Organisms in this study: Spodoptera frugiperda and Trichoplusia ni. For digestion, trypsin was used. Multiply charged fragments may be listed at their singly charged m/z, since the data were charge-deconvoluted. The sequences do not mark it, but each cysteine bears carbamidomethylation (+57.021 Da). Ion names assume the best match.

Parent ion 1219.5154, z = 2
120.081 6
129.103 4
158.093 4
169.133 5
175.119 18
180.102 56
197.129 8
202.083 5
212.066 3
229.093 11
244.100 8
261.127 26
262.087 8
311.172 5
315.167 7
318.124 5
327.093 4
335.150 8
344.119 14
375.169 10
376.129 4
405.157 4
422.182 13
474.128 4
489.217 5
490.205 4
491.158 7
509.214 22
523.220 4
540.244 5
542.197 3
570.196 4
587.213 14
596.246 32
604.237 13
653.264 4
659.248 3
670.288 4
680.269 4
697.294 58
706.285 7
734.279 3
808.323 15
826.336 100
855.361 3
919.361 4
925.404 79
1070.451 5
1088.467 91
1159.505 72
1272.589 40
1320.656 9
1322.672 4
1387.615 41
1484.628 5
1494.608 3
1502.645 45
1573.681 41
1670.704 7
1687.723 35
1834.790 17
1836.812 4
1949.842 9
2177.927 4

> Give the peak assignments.
120.08: imm F
158.09: y1-17
175.12: y1
197.13: b2-64
229.09: int. NN
261.13: b2
262.09: int. M(+15.99)N
311.17: b3-64
318.12: y2-17
335.15: y2
344.12: int. NND
375.17: b3
376.13: int. M(+15.99)NN
405.16: y3-17
422.18: y3
489.22: b4
491.16: int. M(+15.99)NND
509.21: y4
540.24: b5-64
587.21: b5-17
596.25: y5
604.24: b5
680.27: y6-17
697.29: y6
734.28: b6-17
808.32: y7-18
826.34: y7
919.36: b8-17
925.40: y8
1070.45: y9-18
1088.47: y9
1159.51: y10
1272.59: y11
1387.62: y12
1484.63: y13-18
1502.65: y13
1573.68: y14
1670.70: y15-17
1687.72: y15
1834.79: y16

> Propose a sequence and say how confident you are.
LM(+15.99)NNDFNADDLAYVETSSSCR
Est. probability: 99%

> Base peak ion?
That peak, m/z 826.336, is y7: the last 7 residues (ETSSSCR), charge 1+.

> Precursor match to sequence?
Calc. m/z 1219.5154, error 0.0 ppm.

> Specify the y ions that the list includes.
y1, y2, y3, y4, y5, y6, y7, y8, y9, y10, y11, y12, y13, y14, y15 and y16.

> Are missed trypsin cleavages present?
No missed cleavages.